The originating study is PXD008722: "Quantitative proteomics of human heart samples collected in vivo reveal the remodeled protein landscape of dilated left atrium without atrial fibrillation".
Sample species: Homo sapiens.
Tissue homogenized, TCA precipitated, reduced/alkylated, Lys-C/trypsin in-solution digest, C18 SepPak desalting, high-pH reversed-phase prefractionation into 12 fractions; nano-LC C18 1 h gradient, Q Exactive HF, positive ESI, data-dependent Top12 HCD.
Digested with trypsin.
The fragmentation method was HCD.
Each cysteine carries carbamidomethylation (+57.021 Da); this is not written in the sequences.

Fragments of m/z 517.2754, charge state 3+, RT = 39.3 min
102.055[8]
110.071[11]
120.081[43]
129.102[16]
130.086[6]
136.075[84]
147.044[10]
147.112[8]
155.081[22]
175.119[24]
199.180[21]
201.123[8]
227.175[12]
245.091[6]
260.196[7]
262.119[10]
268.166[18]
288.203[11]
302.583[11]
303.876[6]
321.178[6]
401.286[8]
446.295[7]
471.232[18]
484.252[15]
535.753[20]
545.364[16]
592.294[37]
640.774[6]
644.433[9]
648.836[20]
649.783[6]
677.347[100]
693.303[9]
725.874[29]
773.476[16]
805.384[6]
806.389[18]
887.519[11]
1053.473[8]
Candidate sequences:
#1 VPGLIEGNEYRFR - almost certain, 99%
Formula: C70H108N20O20 | Theoretical neutral mass: 1548.8049 Da | Protein: Titin (TTN, Q8WZ42) | Species: Homo sapiens | Neutral mass: 1548.804 Da | Order taken from the database: G7-E9, Y10-F12
Ion assignments: 102.055 is imm E, 120.081 is imm F, 136.075 is imm Y, 155.081 is PG internal, 175.119 is y1, 199.180 is LI-CO internal, 227.175 is LI internal, 268.166 is PGL internal, 321.178 is y4²⁺, 471.232 is y7²⁺, 484.252 is y12³⁺, 535.753 is y8²⁺, 592.294 is y9²⁺, 648.836 is y10²⁺, 677.347 is y11²⁺, 725.874 is y12²⁺, 1053.473 is y8-NH3
Looks chimeric with: FNEVVSVLK, charge 2, m/z 517.80; its peaks: 147.112 is y1, 260.196 is y2, 262.119 is b2, 446.295 is y4, 545.364 is y5, 644.433 is y6, 773.476 is y7, 887.519 is y8